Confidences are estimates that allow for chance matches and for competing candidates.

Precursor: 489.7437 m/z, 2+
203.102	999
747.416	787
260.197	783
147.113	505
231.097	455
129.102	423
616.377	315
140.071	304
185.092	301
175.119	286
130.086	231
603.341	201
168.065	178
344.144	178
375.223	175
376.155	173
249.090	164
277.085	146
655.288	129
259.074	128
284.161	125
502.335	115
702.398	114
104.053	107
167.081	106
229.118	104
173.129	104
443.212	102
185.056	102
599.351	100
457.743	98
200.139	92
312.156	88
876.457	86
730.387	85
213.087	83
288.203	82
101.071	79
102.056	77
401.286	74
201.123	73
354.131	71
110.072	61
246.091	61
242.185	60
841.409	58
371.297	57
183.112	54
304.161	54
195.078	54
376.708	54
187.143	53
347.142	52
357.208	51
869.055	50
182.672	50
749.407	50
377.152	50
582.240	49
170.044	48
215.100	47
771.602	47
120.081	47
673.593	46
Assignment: M[+15.9949]EVDIDIK
Est. probability: 0.99
Lower-ranked matches: -
Modifications: oxidation on M1
Formula: C41H71N9O16S
Calculated mass: 977.4739 Da
Error: -1.1 ppm
Cleavages seen: 5 of 7
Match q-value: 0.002
Residues whose order the peaks leave open: M1-E2, D4-I5
Explained peaks: 102.056 [imm. E] | 104.053 [imm. M] | 129.102 [y1-H2O] | 130.086 [y1-NH3] | 147.113 [y1] | 213.087 [b2-CH4SO] | 242.185 [y2-H2O] | 249.090 [a2] | 259.074 [b2-H2O] | 260.197 [y2] | 277.085 [b2] | 312.156 [b3-CH4SO] | 344.144 [int. EVD] | 375.223 [y3] | 376.155 [b3] | 443.212 [int. VDID] | 457.743 [prec-CH4SO 2+] | 655.288 [b6-CH4SO] | 702.398 [y6]
Probable co-eluting peptide: TEMNTLLR/2 at m/z 489.26, with 175.119 [y1] | 231.097 [b2] | 288.203 [y2] | 401.286 [y3] | 502.335 [y4] | 616.377 [y5] | 747.416 [y6] | 876.457 [y7]

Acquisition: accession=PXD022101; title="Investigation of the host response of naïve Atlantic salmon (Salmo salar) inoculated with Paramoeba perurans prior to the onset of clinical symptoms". The sample derives from Salmo salar. Naive Atlantic salmon were challenged with the amoeba Paramoeba perurans, the cause of amoebic gill disease, and gill and serum were sampled from unchallenged controls and at 2, 3, 4, 7, 9, 11 and 14 days post-inoculation (four fish per timepoint). Label-free proteomics compared each timepoint with naive controls to characterise the early host immune response. This deposit holds serum runs only. Recorded for this sample: material: blood serum. Proteins were digested with trypsin. Note that the data were acquired on Q Exactive with HCD fragmentation.